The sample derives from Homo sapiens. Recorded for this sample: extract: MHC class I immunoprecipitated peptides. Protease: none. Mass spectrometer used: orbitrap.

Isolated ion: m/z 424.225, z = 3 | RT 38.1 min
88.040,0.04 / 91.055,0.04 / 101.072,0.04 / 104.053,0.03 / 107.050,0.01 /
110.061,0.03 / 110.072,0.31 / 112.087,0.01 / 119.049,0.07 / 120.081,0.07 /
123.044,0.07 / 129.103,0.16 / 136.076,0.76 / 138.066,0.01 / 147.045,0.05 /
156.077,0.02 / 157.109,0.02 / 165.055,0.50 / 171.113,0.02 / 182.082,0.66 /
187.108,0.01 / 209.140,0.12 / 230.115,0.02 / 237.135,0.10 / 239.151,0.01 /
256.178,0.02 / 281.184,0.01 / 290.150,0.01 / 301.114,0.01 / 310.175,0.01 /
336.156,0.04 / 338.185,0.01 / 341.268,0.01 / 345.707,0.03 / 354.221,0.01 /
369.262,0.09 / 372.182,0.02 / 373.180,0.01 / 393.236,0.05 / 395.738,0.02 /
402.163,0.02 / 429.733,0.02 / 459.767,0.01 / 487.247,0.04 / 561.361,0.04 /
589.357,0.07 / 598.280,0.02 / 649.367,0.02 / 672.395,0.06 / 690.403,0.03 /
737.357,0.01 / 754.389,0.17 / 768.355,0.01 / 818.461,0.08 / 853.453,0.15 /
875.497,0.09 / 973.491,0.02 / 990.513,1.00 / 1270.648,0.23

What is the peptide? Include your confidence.
HVRPVTQGDVY (0.99)

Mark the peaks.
{"182.082": "y1", "237.135": "b2", "393.236": "b3", "589.357": "b5", "690.403": "b6", "345.707": "b6^2", "818.461": "b7", "875.497": "b8", "990.513": "b9", "672.395": "b6-H2O", "429.733": "b8-NH3^2", "973.491": "b9-NH3", "487.247": "b9-NH3^2", "209.140": "a2", "561.361": "a5", "1270.648": "precursor", "230.115": "int(TQ)", "256.178": "int(VR)", "301.114": "int(QGD)", "402.163": "int(TQGD)", "598.280": "int(PVTQGD)", "88.040": "immonium D", "101.072": "immonium Q", "110.072": "immonium H", "112.087": "immonium R-NH3", "136.076": "immonium Y"}

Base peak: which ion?
The peak at m/z 990.513 comes from b9, that is, the first 9 residues (HVRPVTQGD), charge 1+.

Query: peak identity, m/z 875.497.
Ion b8 is the peak at m/z 875.497: the first 8 residues (HVRPVTQG), charge 1+.

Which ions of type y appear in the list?
y1.